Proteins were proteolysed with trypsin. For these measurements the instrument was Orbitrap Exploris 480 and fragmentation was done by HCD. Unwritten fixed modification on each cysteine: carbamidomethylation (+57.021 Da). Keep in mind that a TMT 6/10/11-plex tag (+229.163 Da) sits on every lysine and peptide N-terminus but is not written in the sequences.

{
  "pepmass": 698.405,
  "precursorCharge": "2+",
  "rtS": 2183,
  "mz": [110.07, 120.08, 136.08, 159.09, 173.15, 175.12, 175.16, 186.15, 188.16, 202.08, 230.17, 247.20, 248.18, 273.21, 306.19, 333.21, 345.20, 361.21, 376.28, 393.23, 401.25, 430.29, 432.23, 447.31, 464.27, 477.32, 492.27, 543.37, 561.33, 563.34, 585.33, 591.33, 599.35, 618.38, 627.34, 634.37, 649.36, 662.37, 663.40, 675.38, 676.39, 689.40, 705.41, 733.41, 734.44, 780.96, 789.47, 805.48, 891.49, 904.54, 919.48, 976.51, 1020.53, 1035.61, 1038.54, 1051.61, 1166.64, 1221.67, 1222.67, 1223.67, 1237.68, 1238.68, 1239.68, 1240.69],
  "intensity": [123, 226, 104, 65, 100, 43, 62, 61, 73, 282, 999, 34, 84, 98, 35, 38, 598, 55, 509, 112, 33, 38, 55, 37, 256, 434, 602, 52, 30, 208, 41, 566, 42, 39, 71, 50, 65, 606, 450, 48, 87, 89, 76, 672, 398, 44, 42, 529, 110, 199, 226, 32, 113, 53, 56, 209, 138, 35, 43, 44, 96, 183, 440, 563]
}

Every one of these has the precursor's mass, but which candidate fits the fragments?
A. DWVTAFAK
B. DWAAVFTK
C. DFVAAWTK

C, DFVAAWTK. b and y ions matched: 6 for A, 6 for B and 14 for C.

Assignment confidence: very strong, 99%
Assignments: 120.08 imm F, 159.09 imm W, 230.17 cleaved tag, 345.20 b1, 376.28 y1, 464.27 a2, 477.32 y2, 492.27 b2, 563.34 a3, 591.33 b3, 634.37 a4, 662.37 b4, 663.40 y3, 689.40 parent-H2O^2, 705.41 a5, 733.41 b5, 734.44 y4, 805.48 y5, 891.49 a6, 904.54 y6, 919.48 b6, 1020.53 b7, 1051.61 y7